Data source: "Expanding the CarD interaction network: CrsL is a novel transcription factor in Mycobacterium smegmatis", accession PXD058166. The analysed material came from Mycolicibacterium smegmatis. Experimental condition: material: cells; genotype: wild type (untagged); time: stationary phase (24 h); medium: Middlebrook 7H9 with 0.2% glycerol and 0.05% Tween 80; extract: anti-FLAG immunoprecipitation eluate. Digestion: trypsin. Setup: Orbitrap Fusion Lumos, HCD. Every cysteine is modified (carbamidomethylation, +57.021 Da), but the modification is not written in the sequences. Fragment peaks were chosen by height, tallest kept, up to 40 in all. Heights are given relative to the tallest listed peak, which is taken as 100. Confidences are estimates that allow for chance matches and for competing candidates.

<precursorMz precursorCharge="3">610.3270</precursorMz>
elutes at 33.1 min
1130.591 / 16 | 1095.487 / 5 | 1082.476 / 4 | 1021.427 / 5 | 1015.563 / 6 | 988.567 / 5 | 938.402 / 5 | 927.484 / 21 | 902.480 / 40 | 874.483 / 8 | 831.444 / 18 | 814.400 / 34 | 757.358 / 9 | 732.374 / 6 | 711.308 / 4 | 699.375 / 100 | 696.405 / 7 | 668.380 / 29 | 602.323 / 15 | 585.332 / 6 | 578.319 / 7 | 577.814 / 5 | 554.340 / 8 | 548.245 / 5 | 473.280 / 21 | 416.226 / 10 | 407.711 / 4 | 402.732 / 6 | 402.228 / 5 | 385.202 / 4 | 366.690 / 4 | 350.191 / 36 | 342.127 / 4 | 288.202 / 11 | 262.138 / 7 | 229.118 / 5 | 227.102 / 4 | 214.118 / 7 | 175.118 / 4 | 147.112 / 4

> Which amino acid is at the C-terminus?
Arginine (R)

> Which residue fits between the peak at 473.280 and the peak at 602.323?
The residue matching the gap of 129.043 is glutamate (E), residue mass 129.043.

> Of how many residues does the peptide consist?
Peptide length = 16 residues.

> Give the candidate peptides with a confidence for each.
VRQAVNYAIDPEALNR
Probability: 0.99

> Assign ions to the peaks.
  175.118 y_1+
  473.280 y_4+
  602.323 y_5+
  699.375 y_6+
  350.191 y_6++
  814.400 y_7+
  927.484 y_8+
  554.340 b_5+
  668.380 b_6+
  831.444 b_7+
  416.226 b_7++
  902.480 b_8+
  1015.563 b_9+
  1130.591 b_10+
  874.483 a_8+
  214.118 internal VN
  227.102 internal PE
  229.118 internal ID
  342.127 internal DPE